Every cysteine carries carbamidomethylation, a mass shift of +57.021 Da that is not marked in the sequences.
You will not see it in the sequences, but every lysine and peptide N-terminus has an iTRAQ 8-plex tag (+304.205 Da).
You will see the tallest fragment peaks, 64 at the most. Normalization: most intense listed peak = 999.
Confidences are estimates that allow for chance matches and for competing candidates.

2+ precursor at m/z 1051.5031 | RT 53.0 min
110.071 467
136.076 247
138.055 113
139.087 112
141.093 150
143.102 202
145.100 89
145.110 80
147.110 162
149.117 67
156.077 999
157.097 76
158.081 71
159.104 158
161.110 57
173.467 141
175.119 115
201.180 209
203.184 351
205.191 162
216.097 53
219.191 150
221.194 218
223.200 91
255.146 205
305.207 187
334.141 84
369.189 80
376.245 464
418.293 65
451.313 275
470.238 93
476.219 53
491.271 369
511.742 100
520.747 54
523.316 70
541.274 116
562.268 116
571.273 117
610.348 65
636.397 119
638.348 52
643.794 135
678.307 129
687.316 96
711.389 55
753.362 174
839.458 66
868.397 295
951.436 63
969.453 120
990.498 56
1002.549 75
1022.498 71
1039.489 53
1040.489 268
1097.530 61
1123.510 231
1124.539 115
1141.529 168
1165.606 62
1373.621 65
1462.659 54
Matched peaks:
mz,ion
110.071,H immonium
136.076,Y immonium
156.077,y1
216.097,internal TN
255.146,y2
369.189,y3
376.245,b1
470.238,y4
491.271,b2
541.274,y5
610.348,a3
638.348,b3
711.389,y7
753.362,b4
868.397,b5
951.436,b6-H2O
969.453,b6
1040.489,b7
1123.510,b8-H2O
1141.529,b8
1373.621,b10-H2O
1462.659,b11
Top hit: ADFDDTATYSAVATNVH [0.99]
Modifications: only the fixed ones; Chemical formula: C84[13C]7H136N23[15N]O33; Observed mass: 2100.992 Da; Order taken from the database: Y9-S10

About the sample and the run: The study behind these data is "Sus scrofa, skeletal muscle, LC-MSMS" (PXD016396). Organism(s): Sus scrofa domesticus. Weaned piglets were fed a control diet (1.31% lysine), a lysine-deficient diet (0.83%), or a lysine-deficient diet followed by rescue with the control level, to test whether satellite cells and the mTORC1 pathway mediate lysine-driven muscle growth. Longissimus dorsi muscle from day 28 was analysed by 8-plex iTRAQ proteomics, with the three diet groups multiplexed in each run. Recorded for this sample: run type: fraction series; strain: Duroc x Landrace x Large White crossbred; material: longissimus dorsi skeletal muscle; multiplexed diets: control (1.31% lysine), lysine deficiency (0.83% lysine), lysine rescue, pooled reference; fraction: 8. Enzyme used for proteolysis: trypsin. Note that the data were acquired on Orbitrap Fusion with HCD fragmentation.